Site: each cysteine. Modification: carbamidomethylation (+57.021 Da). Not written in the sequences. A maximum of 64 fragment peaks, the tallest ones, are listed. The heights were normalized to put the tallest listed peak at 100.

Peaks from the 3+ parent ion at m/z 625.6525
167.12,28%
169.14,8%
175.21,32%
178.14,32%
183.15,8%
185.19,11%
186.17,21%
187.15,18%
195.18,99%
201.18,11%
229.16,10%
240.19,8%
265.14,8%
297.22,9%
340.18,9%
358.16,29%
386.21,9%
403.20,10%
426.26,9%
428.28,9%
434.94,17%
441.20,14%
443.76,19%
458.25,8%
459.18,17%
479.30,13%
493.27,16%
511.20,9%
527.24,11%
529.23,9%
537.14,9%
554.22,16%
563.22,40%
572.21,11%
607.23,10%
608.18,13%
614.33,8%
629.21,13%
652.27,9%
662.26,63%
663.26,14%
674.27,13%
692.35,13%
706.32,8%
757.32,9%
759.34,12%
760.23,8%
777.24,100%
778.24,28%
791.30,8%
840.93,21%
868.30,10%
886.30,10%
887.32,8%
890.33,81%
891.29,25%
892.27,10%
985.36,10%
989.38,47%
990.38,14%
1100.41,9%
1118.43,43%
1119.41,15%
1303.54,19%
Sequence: GHYTIGKEVIDVCLDR, probability 0.99
Modified residues: only the fixed ones | Precursor error: +0.0 ppm | Bond coverage: 13 of 15 | Precursor neutral mass: 1873.936 Da | Residues whose order the peaks leave open: G1-H2, L14-D15
Explained peaks: {"y6": 777.24, "b2": 195.18, "y7": 890.33, "y5": 662.26, "y8": 989.38, "y9": 1118.43, "y4": 563.22, "y1": 175.21, "b3": 358.16, "a2": 167.12, "y6 M+1": 778.24, "y7 M+1": 891.29, "y14^2+": 840.93, "y11": 1303.54, "b8^2+": 443.76, "b4": 459.18, "b5-H2O": 554.22, "b9^2+": 493.27, "y9 M+1": 1119.41, "y5 M+1": 663.26, "b4-H2O": 441.20, "y8 M+1": 990.38, "b6": 629.21, "y13^2+ or y6-H2O": 759.34, "b5": 572.21, "y3": 403.20, "b8": 886.30, "b9": 985.36, "b11^2+": 607.23, "b7": 757.32, "b3-H2O": 340.18, "y11^2+": 652.27, "y3-NH3": 386.21}

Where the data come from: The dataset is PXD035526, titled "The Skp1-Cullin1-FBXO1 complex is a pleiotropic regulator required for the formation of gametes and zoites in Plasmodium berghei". Material from Plasmodium berghei anka was analysed. Recorded for this sample: strain: ANKA; extract: anti-HA co-immunoprecipitation. Fragment m/z values are accurate only to about 0.5.